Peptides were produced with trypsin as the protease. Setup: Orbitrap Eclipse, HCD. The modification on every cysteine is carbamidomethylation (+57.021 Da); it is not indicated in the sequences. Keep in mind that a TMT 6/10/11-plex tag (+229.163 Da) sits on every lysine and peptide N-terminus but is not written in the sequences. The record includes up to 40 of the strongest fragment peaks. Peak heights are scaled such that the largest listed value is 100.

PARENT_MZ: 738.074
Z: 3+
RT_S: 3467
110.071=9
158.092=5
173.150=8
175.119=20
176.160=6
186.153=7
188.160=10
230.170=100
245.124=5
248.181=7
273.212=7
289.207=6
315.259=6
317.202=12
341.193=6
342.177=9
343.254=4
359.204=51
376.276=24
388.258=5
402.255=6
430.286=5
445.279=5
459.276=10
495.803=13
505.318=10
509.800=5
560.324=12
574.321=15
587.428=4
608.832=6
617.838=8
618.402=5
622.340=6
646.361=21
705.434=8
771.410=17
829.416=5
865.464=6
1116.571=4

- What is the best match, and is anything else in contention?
  KSENTESICSLEK (0.99)

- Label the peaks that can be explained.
    376.276 y(1)
  505.318 y(2)
  618.402 y(3)
  705.434 y(4)
  865.464 y(5)
  587.428 b(1)
  402.255 b(3)^2
  459.276 b(4)^2
  509.800 b(5)^2
  574.321 b(6)^2
  617.838 b(7)^2
  608.832 b(7)-H2O^2
  230.170 tag ion

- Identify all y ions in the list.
  y1, y2, y3, y4 and y5.